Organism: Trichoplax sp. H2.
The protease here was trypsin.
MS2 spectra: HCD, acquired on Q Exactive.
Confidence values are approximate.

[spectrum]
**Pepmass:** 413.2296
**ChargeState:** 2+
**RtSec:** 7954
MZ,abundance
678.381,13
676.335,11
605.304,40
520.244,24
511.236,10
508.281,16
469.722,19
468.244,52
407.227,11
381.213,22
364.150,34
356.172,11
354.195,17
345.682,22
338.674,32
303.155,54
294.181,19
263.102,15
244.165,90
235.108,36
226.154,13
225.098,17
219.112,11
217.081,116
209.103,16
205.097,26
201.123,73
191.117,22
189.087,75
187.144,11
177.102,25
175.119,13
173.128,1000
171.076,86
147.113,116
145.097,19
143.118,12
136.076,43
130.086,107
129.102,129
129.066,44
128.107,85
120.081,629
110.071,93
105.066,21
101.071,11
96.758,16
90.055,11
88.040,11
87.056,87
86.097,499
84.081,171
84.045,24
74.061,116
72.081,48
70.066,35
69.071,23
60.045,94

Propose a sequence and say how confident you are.
1. FGLTYPK [confident]

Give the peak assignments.
m/z 70.066: Imm-P
m/z 74.061: Imm-T
m/z 84.081: Imm-K-NH3
m/z 86.097: Imm-L/I
m/z 120.081: Imm-F
m/z 129.102: y(1)-H2O
m/z 130.086: y(1)-NH3
m/z 136.076: Imm-Y
m/z 147.113: y(1)
m/z 177.102: a(2)
m/z 205.097: b(2)
m/z 226.154: y(2)-H2O
m/z 244.165: y(2)
m/z 407.227: y(3)
m/z 508.281: y(4)
m/z 678.381: y(6)

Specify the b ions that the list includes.
b2.

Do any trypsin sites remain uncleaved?
Zero missed sites.

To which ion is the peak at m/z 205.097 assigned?
m/z 205.097 is assigned as b(2), that is, the first 2 residues (FG), charge 1+.

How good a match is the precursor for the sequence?
Theory gives m/z 413.2289; the error is then +1.7 ppm.